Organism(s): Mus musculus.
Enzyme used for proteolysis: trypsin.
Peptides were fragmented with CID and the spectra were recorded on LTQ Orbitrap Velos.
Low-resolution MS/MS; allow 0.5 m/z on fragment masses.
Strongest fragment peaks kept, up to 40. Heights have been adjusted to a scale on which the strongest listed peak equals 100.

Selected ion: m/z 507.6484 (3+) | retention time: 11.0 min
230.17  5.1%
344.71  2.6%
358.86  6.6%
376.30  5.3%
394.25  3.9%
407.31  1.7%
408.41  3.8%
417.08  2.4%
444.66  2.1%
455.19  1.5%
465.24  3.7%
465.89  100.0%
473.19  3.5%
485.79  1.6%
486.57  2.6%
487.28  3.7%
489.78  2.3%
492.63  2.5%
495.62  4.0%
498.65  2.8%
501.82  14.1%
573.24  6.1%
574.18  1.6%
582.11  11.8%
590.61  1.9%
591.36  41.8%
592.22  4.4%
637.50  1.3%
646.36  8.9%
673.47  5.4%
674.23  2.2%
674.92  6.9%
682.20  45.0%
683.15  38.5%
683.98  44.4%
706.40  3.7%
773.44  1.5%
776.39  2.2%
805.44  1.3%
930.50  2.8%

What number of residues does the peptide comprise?
Residue count: 7.

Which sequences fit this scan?
[TMT6plex]-EK[TMT6plex]VDSQK[TMT6plex], confident

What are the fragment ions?
y4-H2O^2 at 344.71; b2^2 at 358.86; y1 at 376.30; y5-H2O^2 at 394.25; b3^2 at 408.41; b4^2 at 465.89; y2-NH3 at 487.28; p-H2O^3 at 501.82; y6^2 at 582.11; y3 at 591.36; y3 isotope at 592.22; y4 at 706.40; y5 at 805.44; b4 at 930.50

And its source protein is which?
Leucine-rich PPR motif-containing protein, mitochondrial (Lrpprc, Q6PB66), residues 648 to 654.

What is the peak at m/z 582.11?
m/z 582.11 is labelled y6^2, which refers to the last 6 residues (KVDSQK), charge 2+.